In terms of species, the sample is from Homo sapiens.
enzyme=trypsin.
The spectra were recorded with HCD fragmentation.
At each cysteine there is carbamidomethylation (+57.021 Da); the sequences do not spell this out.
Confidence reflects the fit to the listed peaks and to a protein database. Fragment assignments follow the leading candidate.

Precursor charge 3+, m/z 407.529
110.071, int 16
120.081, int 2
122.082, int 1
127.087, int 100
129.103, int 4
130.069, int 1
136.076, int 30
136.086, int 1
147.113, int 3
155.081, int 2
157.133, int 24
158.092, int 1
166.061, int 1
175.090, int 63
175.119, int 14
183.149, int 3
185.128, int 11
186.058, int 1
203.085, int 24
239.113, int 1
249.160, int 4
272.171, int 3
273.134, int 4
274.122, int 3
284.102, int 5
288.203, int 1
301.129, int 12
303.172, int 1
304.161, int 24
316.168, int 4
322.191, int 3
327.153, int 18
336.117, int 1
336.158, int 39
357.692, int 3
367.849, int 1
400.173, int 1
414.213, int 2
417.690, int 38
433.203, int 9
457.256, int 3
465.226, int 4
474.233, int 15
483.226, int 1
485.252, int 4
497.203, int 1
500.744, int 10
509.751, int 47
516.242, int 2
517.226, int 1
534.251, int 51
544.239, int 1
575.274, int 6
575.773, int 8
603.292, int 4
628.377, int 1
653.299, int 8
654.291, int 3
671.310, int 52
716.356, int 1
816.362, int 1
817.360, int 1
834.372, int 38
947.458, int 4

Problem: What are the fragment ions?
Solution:
175.090,a2+
671.310,y5+
534.251,y4+
509.751,y8++
336.158,y5++
834.372,y6+
417.690,y6++
136.076,imm(Y)
157.133,int(AL-CO)
203.085,b2+
304.161,y2+
327.153,y5-H2O++
110.071,imm(H)
474.233,y7++
175.119,y1+
301.129,int(YH)
185.128,int(AL)
500.744,y8-H2O++
433.203,y3+
575.773,y9++ 13C
653.299,y5-H2O+
575.274,y9++
947.458,y7+
273.134,int(YH-CO)
316.168,int(MAL)
485.252,int(ALYH)
465.226,y7-H2O++
274.122,b3+
414.213,int(LYH)
516.242,y4-H2O+
158.092,y1-NH3+
816.362,y6-H2O+
239.113,int(HT)
517.226,y4-NH3+

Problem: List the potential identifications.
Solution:
1. AMALYHTEER (99%)

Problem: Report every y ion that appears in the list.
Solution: y1, y2, y3, y4, y5, y6, y7, y8 and y9.

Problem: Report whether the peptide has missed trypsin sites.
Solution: None.

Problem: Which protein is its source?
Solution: Inorganic pyrophosphatase 2, mitochondrial (PPA2, Q9H2U2), residues 31 to 40.

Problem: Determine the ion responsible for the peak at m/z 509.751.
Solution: m/z 509.751 represents y8++, namely the last 8 residues (ALYHTEER), charge 2+.